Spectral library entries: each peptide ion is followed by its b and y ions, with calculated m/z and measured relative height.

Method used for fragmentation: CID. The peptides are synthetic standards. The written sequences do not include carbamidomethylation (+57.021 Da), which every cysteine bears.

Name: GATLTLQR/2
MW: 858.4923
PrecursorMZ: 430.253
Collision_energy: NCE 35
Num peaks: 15
129.066 2 b2+
175.119 17 y1+
230.114 19 b3+
259.158 1 y4++
303.178 29 y2+
343.198 35 b4+
366.224 96 y6++
401.743 3 y7++
416.262 50 y3+
444.245 23 b5+
517.309 100 y4+
557.329 20 b6+
630.393 35 y5+
685.388 20 b7+
731.441 14 y6+

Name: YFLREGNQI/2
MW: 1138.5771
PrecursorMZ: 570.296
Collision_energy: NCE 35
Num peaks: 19
260.160 6 y2+
311.139 52 b2+
355.187 1 b5++
374.203 5 y3+
415.230 4 y7++
424.223 11 b3+
431.225 6 y4+
440.719 11 b7++
488.764 7 y8++
504.749 100 b8++
560.267 12 y5+
580.324 35 b4+
709.367 17 b5+
716.369 42 y6+
766.388 15 b6+
829.453 97 y7+
880.431 26 b7+
976.521 5 y8+
1008.490 15 b8+

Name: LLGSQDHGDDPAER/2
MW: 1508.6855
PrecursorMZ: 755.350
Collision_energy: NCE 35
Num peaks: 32
227.175 1 b2+
284.197 1 b3+
304.162 1 y2+
371.229 1 b4+
375.199 1 y3+
448.696 1 y8++
462.215 1 b9++
472.251 100 y4+
499.287 1 b5+
506.210 1 y9++
570.239 3 y10++
587.278 11 y5+
603.773 1 b12++
613.755 3 y11++
614.314 4 b6+
642.266 21 y12++
668.294 1 b13++
698.808 5 y13++
702.305 3 y6+
759.327 1 y7+
808.395 2 b8+
896.386 12 y8+
923.422 15 b9+
1011.413 5 y9+
1038.449 88 b10+
1135.501 1 b11+
1139.471 1 y10+
1206.539 1 b12+
1226.503 1 y11+
1283.525 3 y12+
1335.581 4 b13+
1396.609 1 y13+